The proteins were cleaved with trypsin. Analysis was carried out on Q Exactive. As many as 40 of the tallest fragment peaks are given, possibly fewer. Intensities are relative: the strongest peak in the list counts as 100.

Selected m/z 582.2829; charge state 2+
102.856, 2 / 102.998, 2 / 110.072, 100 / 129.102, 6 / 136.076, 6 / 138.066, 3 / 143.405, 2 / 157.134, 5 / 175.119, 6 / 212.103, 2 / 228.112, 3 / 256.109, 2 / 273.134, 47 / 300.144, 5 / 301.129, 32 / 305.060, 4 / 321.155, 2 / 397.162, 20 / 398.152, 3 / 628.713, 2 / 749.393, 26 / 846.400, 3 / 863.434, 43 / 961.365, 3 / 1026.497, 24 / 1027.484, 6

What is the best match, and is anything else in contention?
- HYNPNLSYR | confident, 99%

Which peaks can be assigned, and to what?
H immonium 110.072, Y immonium 136.076, y1 175.119, int NP 212.103, a2 273.134, b2 301.129, y2-NH3 321.155, b3-H2O 397.162, y6 749.393, y7 863.434, y8 1026.497

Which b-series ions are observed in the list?
b2.

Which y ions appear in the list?
y1, y6, y7 and y8.

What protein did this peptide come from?
Asparagine synthetase [glutamine-hydrolyzing] 1 (asnB, P54420), residues 441 to 449.

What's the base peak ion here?
m/z: 110.072 | Ion: H immonium | Description: the immonium ion of histidine